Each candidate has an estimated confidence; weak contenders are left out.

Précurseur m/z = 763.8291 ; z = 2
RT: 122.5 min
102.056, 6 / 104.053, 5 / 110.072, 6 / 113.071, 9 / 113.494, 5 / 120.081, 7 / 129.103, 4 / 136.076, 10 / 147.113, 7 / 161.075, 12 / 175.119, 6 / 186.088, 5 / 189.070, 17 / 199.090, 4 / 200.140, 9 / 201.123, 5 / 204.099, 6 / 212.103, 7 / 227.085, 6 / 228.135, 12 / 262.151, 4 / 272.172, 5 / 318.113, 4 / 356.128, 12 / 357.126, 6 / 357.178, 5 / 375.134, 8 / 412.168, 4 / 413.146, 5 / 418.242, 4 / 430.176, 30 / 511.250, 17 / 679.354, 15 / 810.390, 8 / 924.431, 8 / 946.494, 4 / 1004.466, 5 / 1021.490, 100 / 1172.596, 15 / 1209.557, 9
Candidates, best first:
- GMEGMPNMGGFGVSR (0.99)
Share of listed intensity explained: 60% | Backbone bonds with an ion: 10 of 14 | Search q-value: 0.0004 | Protein: Myelin expression factor 2 (MYEF2, A0A8V0Z5S9) | Location: 409-423 | Species: Gallus gallus | Neutral mass: 1525.644 Da | Residues the ladder does not order: G1-M2, G9-F11, G12-V13
Interpreted peaks: 175.119 y1+, 262.151 y2+, 418.242 y4+, 679.354 y7+, 810.390 y8+, 924.431 y9+, 1021.490 y10+, 511.250 y10++, 1209.557 y12+, 189.070 b2+, 318.113 b3+, 375.134 b4+, 1004.466 y10-NH3+, 357.126 b4-H2O+, 161.075 a2+, 212.103 internal PN, 102.056 imm(E), 104.053 imm(M), 120.081 imm(F)

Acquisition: Recorded for this sample: organism: Gallus gallus; fraction: high-pH fraction 7. Cleavage enzyme: trypsin. Instrument: Q Exactive, HCD.